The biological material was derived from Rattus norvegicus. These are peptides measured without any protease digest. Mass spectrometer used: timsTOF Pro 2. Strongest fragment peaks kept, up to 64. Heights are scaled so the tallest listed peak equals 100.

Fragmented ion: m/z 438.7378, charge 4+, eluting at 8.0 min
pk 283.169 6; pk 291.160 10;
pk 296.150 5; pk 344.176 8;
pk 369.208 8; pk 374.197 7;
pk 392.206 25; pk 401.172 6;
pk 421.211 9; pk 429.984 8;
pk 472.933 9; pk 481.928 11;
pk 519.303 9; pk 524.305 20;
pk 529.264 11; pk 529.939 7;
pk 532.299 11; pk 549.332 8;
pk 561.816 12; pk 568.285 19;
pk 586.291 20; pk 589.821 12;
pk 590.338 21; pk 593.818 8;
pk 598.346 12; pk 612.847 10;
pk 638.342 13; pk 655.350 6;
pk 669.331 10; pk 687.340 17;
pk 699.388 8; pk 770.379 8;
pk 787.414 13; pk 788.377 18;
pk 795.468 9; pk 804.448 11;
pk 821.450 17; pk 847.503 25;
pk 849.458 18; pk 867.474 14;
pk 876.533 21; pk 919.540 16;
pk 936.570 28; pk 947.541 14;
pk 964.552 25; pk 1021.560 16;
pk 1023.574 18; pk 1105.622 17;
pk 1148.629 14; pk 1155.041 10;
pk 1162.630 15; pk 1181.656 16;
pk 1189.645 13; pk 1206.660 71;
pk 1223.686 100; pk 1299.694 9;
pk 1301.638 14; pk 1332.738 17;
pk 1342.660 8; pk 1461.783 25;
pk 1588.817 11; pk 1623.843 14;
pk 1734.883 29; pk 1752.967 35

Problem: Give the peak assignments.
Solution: y3 +GSK 291.160, y4 +T 392.206, y5 +H 529.264, y6 +G 586.291, y7 +T 687.340, y7++ 344.176, y8 +T 788.377, y12++ 593.818, y13 +R 1342.660, b8 964.552, b11 +TTG 1223.686, b13 +HT 1461.783, y4-H2O 374.197, y6-H2O 568.285, y7-H2O 669.331, y8-H2O 770.379, b4-NH3 549.332, b7-H2O 847.503, b8-NH3 947.541, b9-H2O++ 524.305, b10-H2O 1148.629, b11-NH3 1206.660, b15-NH3 1588.817, a8 936.570

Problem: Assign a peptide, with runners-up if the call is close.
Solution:
1) RRPRPTTVTTGHTGSK (confident, 99%)

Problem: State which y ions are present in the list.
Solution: y3, y4, y5, y6, y7, y8, y12 and y13.